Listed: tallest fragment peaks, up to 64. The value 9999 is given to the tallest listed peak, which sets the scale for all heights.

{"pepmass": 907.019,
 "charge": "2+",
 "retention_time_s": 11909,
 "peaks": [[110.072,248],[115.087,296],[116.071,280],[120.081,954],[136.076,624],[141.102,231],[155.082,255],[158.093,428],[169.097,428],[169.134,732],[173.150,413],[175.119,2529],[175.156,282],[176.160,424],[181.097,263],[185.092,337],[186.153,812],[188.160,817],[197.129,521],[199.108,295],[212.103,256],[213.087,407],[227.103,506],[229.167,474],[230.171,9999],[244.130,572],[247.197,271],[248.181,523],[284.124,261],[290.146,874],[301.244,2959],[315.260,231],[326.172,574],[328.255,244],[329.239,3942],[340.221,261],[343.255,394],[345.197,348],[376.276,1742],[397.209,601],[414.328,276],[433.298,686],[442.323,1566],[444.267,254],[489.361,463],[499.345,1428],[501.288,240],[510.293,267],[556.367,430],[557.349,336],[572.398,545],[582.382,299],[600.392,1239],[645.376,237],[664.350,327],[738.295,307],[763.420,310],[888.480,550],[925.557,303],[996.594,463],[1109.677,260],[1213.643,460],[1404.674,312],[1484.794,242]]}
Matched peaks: 175.119 (y1) | 290.146 (y2) | 888.480 (y8) | 1213.643 (y11) | 1484.794 (y14) | 329.239 (b1) | 442.323 (b2) | 499.345 (b3) | 600.392 (b4) | 925.557 (b7) | 996.594 (b8) | 1109.677 (b9) | 158.093 (y1-NH3) | 582.382 (b4-H2O) | 301.244 (a1) | 414.328 (a2) | 572.398 (a4) | 326.172 (int. PVE) | 397.209 (int. PVEA) | 510.293 (int. PVEAI) | 230.171 (intact tag)
Sequence: (tmt)-VLGTPVEAIIATEDR
Probability correct: 99%
Other possibilities: -
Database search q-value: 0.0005; Measured neutral mass: 1812.023 Da; Order taken from the database: P5-E7, I10-E13

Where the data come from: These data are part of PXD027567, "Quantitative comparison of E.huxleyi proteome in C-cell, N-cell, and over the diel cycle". The sample comes from Emiliania huxleyi. Cleavage enzyme: trypsin. Instrument and fragmentation method: Q Exactive HF, HCD.